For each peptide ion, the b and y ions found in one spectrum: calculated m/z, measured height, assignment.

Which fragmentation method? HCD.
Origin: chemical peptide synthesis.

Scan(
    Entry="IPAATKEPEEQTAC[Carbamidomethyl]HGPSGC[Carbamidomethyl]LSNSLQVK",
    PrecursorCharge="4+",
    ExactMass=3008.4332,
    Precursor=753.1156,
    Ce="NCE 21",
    mz=np.array([1150.026,1061.470,1036.978,972.457,966.124,933.773,910.094,909.428,908.427,888.515,886.415,857.904,841.713,832.391,775.431,774.688,767.020,745.677,742.370,707.982,688.399,673.840,648.328,574.270,533.774,469.253,211.144]),
    y=np.array([5,5,5,10,45,100,20,5,20,10,20,10,5,15,25,10,10,10,5,15,15,25,10,10,10,5,25]),
    ion=["y_21^2+","b_20^2+","y_19^2+","y_18^2+","y_27^3+","y_26^3+","y_25^3+","b_17^2+","y_17^2+","y_8","y_24^3+","y_16^2+","b_24^3+","b_15^2+","y_7","b_22^3+","y_21^3+","b_21^3+","y_14^2+","b_20^3+","y_6","y_13^2+","b_12^2+","b_16^3+","b_10^2+","b_9^2+","b_2"]
)

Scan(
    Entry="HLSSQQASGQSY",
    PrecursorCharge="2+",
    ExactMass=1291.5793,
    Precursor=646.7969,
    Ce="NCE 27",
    mz=np.array([1111.513,1024.481,896.422,839.401,752.369,681.331,612.262,556.260,553.273,541.225,448.715,420.204,397.172,376.688,341.169,269.113,251.150,182.081]),
    y=np.array([25,94,32,45,73,43,8,74,15,12,5,13,8,18,6,100,19,40]),
    ion=["b_11","b_10","b_9","b_8","b_7","b_6","y_6","b_11^2+","b_5","y_5","b_9^2+","b_8^2+","y_3","b_7^2+","b_6^2+","y_2","b_2","y_1"]
)

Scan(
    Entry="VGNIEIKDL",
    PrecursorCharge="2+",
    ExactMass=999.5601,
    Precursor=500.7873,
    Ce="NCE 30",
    mz=np.array([901.499,869.473,844.477,730.435,626.351,617.350,513.267,488.308,384.224,375.224,271.140,247.129,157.097,132.102]),
    y=np.array([69,14,25,31,4,83,10,58,9,89,100,10,38,41]),
    ion=["y_8","b_8","y_7","y_6","b_6","y_5","b_5","y_4","b_4","y_3","b_3","y_2","b_2","y_1"]
)

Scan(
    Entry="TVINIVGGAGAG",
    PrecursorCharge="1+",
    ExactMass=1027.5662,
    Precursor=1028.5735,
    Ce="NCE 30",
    mz=np.array([953.541,882.504,825.483,754.446,715.373,697.424,640.403,601.330,541.334,488.246,428.250,389.178,332.156,314.207,275.135,204.098,201.123]),
    y=np.array([2,5,8,5,2,4,15,4,71,25,100,11,4,21,2,3,33]),
    ion=["b_11","b_10","b_9","b_8","y_9","b_7","b_6","y_8","b_5","y_7","b_4","y_6","y_5","b_3","y_4","y_3","b_2"]
)